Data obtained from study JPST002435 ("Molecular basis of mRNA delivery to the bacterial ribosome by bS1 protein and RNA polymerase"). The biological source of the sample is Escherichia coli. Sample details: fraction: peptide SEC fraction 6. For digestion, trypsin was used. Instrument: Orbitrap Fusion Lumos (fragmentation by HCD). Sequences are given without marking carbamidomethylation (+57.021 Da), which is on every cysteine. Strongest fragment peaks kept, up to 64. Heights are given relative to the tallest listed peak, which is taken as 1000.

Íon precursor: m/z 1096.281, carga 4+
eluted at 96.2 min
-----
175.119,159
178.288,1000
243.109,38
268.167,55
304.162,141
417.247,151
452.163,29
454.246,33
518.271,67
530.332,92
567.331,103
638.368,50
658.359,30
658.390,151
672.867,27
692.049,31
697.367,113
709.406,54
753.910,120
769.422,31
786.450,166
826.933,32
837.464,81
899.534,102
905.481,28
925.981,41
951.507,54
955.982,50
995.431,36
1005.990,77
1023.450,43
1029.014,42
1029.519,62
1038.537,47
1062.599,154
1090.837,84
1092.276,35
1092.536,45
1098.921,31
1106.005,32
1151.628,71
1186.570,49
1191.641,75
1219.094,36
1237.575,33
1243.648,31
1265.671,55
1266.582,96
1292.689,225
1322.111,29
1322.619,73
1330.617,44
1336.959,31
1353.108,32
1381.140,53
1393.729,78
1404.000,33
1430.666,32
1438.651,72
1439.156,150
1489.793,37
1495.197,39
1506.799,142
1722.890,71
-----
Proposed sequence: APVWLAAQNSLNQLSEQCGEEFTSSQDVTEYLQQLLER 99%
Chemical formula: C189H293N51O67S
Theoretical neutral mass: 4381.0809 Da
Intensity explained: 58%
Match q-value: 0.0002
Source protein: Chromosome partition protein MukB (mukB, Q8XDG0)
Neutral mass: 4381.095 Da
Order taken from the database: A1-V3, S15-E16, G19-E21, F22-V28
Fragment annotation:
1292.689: y10
786.450: y6
175.119: y1
1062.599: y8
417.247: y3
658.390: y5
1439.156: y24 2+ isotope
1506.799: b14
304.162: y2
567.331: b5
899.534: y7
1266.582: y21 2+
530.332: y4
837.464: b8
1393.729: b13
1191.641: y9
1322.619: y22-NH3 2+ isotope
1438.651: y24 2+
1722.890: b16
1151.628: b11
1029.519: y17 2+ isotope
1265.671: b12
268.167: b3
951.507: b9
709.406: b7
638.368: b6
1186.570: y20 2+
1038.537: b10
1330.617: y22 2+
1029.014: y17 2+
1495.197: y25 2+
243.109: internal QN
1489.793: b14-NH3
454.246: b4
769.422: y6-NH3
1322.111: y22-NH3 2+